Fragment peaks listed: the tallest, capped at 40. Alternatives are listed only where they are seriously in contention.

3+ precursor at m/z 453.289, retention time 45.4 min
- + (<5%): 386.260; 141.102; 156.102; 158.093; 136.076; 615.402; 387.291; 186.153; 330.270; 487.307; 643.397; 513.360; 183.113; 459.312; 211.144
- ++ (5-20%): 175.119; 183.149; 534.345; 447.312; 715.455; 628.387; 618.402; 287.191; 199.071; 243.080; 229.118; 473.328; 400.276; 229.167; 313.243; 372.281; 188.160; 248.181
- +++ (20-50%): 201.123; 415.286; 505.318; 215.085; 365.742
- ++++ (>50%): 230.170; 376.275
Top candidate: DIGK[TMT6plex]PIEK[TMT6plex] 99%
Modified residues: a TMT 6/10/11-plex tag on K4 and a TMT 6/10/11-plex tag on K8
Formula: C56[13C]8H110N12[15N]2O17
Theoretical neutral mass: 1356.8382 Da
Intensity explained: 51%
Bonds covered: 5 of 7
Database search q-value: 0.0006
Source protein: Endothelial differentiation-related factor 1 (Edf1, Q9JMG1)
Species: Mus musculus
Observed mass: 1356.845 Da
Order not fixed by the main ion series: D1-I2, G3-K4
Fragment assignments:
201.123 → a2
229.118 → b2
230.170 → cleaved tag
376.275 → y1
487.307 → y2-H2O
505.318 → y2
615.402 → a4
618.402 → y3
643.397 → b4
715.455 → y4

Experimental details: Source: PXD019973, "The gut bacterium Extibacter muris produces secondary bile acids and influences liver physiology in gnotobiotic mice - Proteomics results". Derived from Mus musculus. Recorded for this sample: material: liver. Protein digestion was performed with trypsin. Spectrometer: Q Exactive HF.